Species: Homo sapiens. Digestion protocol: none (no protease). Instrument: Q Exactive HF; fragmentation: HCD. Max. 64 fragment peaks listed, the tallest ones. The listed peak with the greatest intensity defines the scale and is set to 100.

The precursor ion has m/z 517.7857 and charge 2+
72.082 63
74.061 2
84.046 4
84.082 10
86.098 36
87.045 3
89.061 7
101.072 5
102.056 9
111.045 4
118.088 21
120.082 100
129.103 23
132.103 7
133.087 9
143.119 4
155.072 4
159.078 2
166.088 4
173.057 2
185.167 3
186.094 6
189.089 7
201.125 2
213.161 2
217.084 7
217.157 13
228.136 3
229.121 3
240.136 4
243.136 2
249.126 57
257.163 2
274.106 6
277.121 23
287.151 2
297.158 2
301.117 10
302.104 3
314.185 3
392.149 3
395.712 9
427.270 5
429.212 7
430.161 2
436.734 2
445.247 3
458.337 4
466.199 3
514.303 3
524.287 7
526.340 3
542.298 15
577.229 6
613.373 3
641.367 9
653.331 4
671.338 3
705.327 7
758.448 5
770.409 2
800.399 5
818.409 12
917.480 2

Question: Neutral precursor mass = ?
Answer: Neutral mass = 2 × (m/z − 1.00728) = 1033.557 Da.

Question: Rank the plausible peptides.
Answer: FEDGQKIVV
Probability correct: 99%
Also possible: none

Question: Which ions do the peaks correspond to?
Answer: 72.082 V immonium; 84.046 E-H2O immonium; 84.082 K-NH3 immonium; 86.098 L/I immonium; 101.072 Q immonium; 102.056 E immonium; 118.088 y1; 120.082 F immonium; 173.057 int(DG); 185.167 int(IV-CO); 213.161 int(IV); 217.157 y2; 249.126 a2; 257.163 int(QK); 277.121 b2; 301.117 int(DGQ); 302.104 int(EDG); 314.185 int(GQK); 392.149 b3; 427.270 int(GQKI); 429.212 int(DGQK); 430.161 int(EDGQ); 458.337 y4; 577.229 b5; 705.327 b6; 758.448 y7; 800.399 b7-H2O; 818.409 b7; 917.480 b8

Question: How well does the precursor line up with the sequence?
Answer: The calculated value is m/z 517.7795, and the resulting error is +12.0 ppm.

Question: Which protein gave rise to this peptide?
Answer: cAMP-dependent protein kinase type I-alpha regulatory subunit (PRKAR1A, P10644), residues 276 to 284.

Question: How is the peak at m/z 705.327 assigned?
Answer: m/z: 705.327 | Ion: b6 | Description: the first 6 residues (FEDGQK), charge 1+